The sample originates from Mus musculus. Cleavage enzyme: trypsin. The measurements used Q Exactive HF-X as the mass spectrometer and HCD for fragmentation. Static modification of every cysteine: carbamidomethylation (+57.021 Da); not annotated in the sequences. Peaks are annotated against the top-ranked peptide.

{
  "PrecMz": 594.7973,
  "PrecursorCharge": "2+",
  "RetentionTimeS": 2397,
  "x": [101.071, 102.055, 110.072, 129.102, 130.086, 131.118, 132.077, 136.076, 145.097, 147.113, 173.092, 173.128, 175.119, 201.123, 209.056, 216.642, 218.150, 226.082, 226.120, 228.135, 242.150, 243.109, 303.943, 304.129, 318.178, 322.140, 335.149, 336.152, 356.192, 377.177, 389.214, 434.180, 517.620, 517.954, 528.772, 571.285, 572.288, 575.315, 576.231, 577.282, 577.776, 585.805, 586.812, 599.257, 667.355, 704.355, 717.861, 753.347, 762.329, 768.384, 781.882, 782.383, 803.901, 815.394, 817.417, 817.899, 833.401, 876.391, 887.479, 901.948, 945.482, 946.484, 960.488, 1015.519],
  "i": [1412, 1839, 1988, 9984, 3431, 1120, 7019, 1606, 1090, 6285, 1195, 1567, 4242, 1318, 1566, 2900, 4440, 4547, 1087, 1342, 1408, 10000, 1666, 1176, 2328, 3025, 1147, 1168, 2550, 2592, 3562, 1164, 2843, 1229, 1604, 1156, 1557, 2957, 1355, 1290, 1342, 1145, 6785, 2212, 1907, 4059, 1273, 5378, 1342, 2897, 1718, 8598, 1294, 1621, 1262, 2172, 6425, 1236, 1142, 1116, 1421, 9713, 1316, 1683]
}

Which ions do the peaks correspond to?
imm(Q) = 101.071, imm(E) = 102.055, y1-H2O = 129.102, y1-NH3 = 130.086, y1 = 147.113, b2-NH3 = 226.082, int. VAG = 228.135, b2 = 243.109, y3 = 318.178, b3 = 356.192, y4 = 389.214, y10-H2O++ = 528.772, y6 = 575.315, y7 = 704.355, y8-H2O = 815.394, y8 = 833.401, y9 = 946.484

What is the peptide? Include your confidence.
NQLEESVAGNK - very high